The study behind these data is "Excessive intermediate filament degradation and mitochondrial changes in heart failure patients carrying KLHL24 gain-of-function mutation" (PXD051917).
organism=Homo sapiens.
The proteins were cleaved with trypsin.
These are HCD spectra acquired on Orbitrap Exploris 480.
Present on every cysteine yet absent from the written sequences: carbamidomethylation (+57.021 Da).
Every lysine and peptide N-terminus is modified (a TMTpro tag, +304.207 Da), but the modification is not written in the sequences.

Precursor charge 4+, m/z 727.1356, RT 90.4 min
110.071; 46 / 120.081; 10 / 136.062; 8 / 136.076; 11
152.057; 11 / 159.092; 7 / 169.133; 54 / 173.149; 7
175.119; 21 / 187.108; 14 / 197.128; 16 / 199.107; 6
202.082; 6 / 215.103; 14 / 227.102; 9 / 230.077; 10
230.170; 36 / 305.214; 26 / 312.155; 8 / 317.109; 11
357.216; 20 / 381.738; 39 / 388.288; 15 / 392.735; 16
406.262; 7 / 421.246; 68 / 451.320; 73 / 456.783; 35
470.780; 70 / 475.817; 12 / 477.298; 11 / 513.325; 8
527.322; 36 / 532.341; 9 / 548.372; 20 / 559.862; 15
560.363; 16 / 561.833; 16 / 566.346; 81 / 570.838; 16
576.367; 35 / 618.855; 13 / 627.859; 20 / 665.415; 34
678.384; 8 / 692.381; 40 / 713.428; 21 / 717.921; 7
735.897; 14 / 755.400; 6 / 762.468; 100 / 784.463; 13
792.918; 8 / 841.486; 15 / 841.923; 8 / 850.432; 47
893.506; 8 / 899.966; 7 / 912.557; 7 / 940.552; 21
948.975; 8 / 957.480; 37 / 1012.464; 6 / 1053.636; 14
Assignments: 451.32 y1, 566.35 y2, 665.42 y3, 762.47 y4, 381.74 y4(2+), 893.51 y5, 406.26 b1, 477.30 b2, 576.37 b3, 713.43 b4, 357.22 b4(2+), 784.46 b5, 392.74 b5(2+), 841.49 b6, 421.25 b6(2+), 940.55 b7, 470.78 b7(2+), 1053.64 b8, 527.32 b8(2+), 570.84 b9(2+), 627.86 b10(2+), 692.38 b11(2+), 735.90 b12(2+), 792.92 b14(2+), 850.43 b15(2+), 899.97 b16(2+), 957.48 b17(2+), 561.83 b9-H2O(2+), 618.86 b10-H2O(2+), 755.40 b13-H2O(2+), 841.92 b15-NH3(2+), 948.98 b17-NH3(2+), 548.37 a3, 912.56 a7, 169.13 int. PV-CO, 187.11 int. DV-CO, 197.13 int. PV, 202.08 int. SN, 215.10 int. DV, 230.08 int. GGD, 312.16 int. PVD, 317.11 int. SGGD, 110.07 imm. H, 305.21 cleaved tag
Assignment: TAVHAGVISNESGGDVDVMPVDK (firm)
Molecular formula: C112[13C]14H207N29[15N]4O42S
Theoretical neutral mass: 2904.5148 Da
Explained intensity: 82%
Backbone bonds with an ion: 21 of 22
Precursor neutral mass: 2904.513 Da
Order taken from the database: none